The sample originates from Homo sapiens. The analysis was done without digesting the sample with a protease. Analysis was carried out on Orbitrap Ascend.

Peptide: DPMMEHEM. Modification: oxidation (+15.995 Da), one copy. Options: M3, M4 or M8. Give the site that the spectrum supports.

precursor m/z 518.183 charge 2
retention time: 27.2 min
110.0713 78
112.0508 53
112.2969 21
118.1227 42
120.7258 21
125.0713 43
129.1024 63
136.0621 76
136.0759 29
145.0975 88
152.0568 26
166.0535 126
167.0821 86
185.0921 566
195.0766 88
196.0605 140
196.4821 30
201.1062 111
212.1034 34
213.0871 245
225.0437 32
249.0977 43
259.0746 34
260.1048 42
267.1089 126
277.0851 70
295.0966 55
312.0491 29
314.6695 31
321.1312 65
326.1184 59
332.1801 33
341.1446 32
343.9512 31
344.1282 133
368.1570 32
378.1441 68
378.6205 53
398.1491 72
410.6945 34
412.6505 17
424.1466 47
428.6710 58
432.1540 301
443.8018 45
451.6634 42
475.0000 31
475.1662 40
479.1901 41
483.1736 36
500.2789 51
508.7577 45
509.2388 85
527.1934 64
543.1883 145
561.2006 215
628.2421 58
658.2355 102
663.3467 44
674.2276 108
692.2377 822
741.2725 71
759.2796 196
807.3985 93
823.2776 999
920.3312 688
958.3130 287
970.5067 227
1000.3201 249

The ions y1+ at 166.0535, y3+ at 432.1540 and y4+ at 561.2006 fit M8 and not M4. Evidence: y3+ at 432.1540, y4+ at 561.2006 and y5+ at 692.2377. Fits M8. Does not fit M3. The modification is located at M8, i.e. DPMMEHEM[Oxidation].

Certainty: near certain
Peak annotations: 166.05 -> y1+; 295.10 -> y2+; 432.15 -> y3+; 561.20 -> y4+; 692.24 -> y5+; 823.28 -> y6+; 920.33 -> y7+; 213.09 -> b2+; 344.13 -> b3+; 475.17 -> b4+; 741.27 -> b6+; 277.09 -> y2-H2O+; 368.16 -> y3-CH4SO+; 543.19 -> y4-H2O+; 628.24 -> y5-CH4SO+; 674.23 -> y5-H2O+; 759.28 -> y6-CH4SO+; 451.66 -> y7-H2O++; 195.08 -> b2-H2O+; 326.12 -> b3-H2O+; 185.09 -> a2+; 249.10 -> EH-H2O internal; 267.11 -> EH internal; 398.15 -> MEH internal; 527.19 -> MEHE internal; 110.07 -> imm. H